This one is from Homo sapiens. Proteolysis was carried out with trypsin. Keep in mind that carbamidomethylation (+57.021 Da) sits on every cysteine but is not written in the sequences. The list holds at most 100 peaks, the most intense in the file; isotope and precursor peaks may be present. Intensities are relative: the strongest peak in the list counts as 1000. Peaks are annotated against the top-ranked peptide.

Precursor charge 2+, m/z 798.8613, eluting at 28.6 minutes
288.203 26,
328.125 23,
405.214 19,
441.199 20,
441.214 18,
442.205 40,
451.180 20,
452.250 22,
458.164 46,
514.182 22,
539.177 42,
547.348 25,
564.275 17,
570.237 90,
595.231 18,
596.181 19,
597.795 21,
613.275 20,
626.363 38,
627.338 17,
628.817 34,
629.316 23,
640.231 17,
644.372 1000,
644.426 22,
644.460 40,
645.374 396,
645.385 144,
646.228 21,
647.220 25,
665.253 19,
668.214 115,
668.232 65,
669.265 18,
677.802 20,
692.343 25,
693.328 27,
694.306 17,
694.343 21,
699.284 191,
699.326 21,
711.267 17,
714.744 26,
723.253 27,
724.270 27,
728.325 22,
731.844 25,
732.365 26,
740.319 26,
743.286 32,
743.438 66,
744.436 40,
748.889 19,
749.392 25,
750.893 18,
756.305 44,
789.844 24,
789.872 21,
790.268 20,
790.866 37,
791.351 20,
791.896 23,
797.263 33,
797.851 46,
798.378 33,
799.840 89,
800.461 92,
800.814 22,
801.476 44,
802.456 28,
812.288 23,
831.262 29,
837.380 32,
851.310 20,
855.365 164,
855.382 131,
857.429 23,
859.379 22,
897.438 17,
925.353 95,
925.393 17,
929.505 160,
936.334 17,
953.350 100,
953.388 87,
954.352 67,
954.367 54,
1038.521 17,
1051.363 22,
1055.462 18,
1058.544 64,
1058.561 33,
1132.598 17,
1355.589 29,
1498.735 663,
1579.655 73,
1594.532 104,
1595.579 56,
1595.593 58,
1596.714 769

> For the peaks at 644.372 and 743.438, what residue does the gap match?
They sit 99.066 apart, and that matches valine (V) (residue mass 99.068).

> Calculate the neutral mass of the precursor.
Multiplying (m/z − 1.00728) by 2 gives a neutral mass of 1595.708 Da.

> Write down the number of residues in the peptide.
A total of 14 residues.

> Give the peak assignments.
644.372 (y6) | 1596.714 (precursor) | 645.374 (y6 13C) | 699.284 (b6-98) | 855.365 (b8-98) | 929.505 (y9) | 668.214 (b5) | 953.350 (b8) | 925.353 (a8) | 570.237 (b5-98) | 954.352 (b8 13C) | 743.438 (y7) | 1058.544 (y10) | 756.305 (b7-98) | 539.177 (b4) | 744.436 (y7 13C) | 626.363 (y6-18) | 628.817 (y12-98^2) | 693.328 (y13-98^2) | 288.203 (y2) | 789.844 (precursor-18^2) | 629.316 (y12-98^2 13C) | 441.199 (b4-98) | 677.802 (y12^2) | 627.338 (y6-17)

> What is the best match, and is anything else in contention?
{"LES[Phospho]EEEGVPSTAIR": "99%"}

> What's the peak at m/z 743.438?
The ion observed at m/z 743.438 is y7. It represents the last 7 residues (VPSTAIR), charge 1+.